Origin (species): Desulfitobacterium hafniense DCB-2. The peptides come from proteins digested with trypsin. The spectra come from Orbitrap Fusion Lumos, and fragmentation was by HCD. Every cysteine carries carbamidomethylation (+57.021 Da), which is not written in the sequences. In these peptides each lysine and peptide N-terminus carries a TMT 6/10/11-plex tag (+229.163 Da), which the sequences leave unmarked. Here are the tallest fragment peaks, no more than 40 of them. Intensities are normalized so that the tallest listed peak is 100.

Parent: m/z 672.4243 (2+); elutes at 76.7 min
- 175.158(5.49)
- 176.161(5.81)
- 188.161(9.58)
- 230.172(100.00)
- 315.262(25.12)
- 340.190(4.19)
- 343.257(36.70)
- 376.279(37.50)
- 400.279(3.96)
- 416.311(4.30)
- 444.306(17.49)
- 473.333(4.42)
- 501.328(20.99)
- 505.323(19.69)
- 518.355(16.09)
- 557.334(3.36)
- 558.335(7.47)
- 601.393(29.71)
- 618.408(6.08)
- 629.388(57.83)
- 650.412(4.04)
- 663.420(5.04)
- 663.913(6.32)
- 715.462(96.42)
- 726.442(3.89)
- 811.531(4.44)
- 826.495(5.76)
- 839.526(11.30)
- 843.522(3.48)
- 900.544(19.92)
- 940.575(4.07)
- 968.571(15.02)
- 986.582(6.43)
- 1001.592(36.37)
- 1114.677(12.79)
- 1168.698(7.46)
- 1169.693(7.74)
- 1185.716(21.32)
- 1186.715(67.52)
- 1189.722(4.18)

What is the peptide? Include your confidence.
LTGQPLEK
Confidence in the match: 99%

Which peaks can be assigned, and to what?
230.172 is tag ion, 315.262 is a1, 340.190 is int(PLE), 343.257 is b1, 376.279 is y1, 416.311 is a2, 444.306 is b2, 473.333 is a3, 501.328 is b3, 505.323 is y2, 601.393 is a4, 618.408 is y3, 629.388 is b4, 663.420 is p-18^2, 663.913 is p-17^2, 715.462 is y4, 726.442 is b5, 811.531 is a6, 826.495 is y5-17, 839.526 is b6, 843.522 is y5, 900.544 is y6, 940.575 is a7, 968.571 is b7, 1001.592 is y7

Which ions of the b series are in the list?
b1, b2, b3, b4, b5, b6 and b7.